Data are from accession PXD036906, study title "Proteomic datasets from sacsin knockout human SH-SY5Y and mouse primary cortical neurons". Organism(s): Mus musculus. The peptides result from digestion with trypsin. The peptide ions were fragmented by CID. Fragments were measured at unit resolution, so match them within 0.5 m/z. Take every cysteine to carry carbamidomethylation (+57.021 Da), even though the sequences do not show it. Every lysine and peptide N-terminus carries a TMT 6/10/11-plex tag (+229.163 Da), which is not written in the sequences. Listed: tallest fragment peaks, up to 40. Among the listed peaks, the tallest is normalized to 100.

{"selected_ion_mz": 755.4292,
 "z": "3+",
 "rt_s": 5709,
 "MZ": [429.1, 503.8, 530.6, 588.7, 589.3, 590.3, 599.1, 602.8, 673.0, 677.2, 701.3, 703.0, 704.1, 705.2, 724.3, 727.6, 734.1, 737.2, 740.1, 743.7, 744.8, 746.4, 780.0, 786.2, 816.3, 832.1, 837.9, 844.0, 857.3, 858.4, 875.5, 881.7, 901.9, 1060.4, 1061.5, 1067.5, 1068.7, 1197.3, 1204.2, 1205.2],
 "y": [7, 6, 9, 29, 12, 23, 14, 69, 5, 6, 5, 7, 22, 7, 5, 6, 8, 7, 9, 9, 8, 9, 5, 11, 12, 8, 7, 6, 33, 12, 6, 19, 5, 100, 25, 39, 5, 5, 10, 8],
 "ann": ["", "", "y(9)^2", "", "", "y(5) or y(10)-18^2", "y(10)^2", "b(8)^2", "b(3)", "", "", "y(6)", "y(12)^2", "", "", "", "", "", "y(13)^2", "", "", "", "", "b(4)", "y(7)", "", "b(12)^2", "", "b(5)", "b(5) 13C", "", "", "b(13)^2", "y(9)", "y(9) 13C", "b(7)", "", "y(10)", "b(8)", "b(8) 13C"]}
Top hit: EQWLAPLHPFLLQSISR
Posterior probability: 99%
Cleavages seen: 9 of 16
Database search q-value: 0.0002
Species: Mus musculus
Measured neutral mass: 2263.266 Da
Residues the ladder does not order: E1-W3, P6-L7, P9-F10, S14-R17